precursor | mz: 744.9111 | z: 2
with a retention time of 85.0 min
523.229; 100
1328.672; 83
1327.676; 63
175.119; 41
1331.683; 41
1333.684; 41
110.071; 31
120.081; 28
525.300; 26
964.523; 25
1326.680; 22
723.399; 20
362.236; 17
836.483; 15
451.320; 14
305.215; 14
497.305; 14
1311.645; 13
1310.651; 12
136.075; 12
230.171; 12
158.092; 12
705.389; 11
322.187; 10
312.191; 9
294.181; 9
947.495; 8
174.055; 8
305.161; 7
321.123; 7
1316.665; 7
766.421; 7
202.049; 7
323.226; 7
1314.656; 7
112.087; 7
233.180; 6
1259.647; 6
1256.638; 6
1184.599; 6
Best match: [TMTpro]-GYPTLLW[Dioxidation]FR
Certainty: high, 90%
Chemical formula: C66[13C]7H106N14[15N]2O17 | Precursor error: -1.4 ppm | Explained intensity: 49% | Protein: Thioredoxin domain-containing protein 5 (TXNDC5, Q8NBS9)
Fragment assignments:
- y1 +R, 175.12
- y2 +F, 322.19
- y5 +LLW[Dioxidation], 766.42
- y7 +PT, 964.52
- b1 +[TMTpro]-G, 362.24
- b2 +Y, 525.30
- b4 +PT, 723.40
- b5 +L, 836.48
- y1-NH3, 158.09
- y2-NH3, 305.16
- y3-NH3, 523.23
- y7-NH3, 947.50
- b4-H2O, 705.39
- a2, 497.31
- internal PTL-H2O, 294.18
- internal PTL, 312.19
- imm. R-NH3, 112.09
- imm. F, 120.08
- imm. Y, 136.08
- tag ion, 305.22

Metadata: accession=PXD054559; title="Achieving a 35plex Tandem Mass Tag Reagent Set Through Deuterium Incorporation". Organism(s): Homo sapiens. Sample conditions: material: cells. Enzyme used for proteolysis: trypsin. Fragmentation by HCD.